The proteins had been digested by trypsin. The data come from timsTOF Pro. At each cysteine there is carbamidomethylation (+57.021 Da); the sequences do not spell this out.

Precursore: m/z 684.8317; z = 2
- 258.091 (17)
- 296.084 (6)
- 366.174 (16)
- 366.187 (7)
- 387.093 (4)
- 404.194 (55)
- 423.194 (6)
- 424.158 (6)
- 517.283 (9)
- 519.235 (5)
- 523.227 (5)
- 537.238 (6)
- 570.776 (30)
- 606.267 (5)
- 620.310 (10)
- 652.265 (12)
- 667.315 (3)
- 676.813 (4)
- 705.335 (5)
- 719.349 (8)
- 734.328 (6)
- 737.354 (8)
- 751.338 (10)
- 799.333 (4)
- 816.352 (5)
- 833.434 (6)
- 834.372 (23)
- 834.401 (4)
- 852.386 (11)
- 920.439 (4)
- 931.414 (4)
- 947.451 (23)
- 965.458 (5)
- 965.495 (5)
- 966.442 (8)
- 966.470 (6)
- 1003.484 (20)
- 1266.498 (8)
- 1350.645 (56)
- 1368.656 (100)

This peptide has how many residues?
Peptide length = 12 residues.

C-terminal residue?
K (lysine).

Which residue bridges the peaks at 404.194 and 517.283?
Gap 113.089: leucine or isoleucine (L/I), residue mass 113.084.

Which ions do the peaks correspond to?
404.194 (y3); 517.283 (y4); 1003.484 (y9); 570.776 (y10^2); 620.310 (y11^2); 366.174 (b3); 423.194 (b4); 537.238 (b5); 652.265 (b6); 751.338 (b7); 852.386 (b8); 965.458 (b9); 519.235 (b5-H2O); 834.372 (b8-H2O); 947.451 (b9-H2O); 1368.656 (precursor); 258.091 (PC internal); 424.158 (HGND internal)

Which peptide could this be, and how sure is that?
EVHGNDVTLPCK (99%)

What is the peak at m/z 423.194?
It is b4 at m/z 423.194: the first 4 residues (EVHG), charge 1+.

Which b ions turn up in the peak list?
b3, b4, b5, b6, b7, b8 and b9.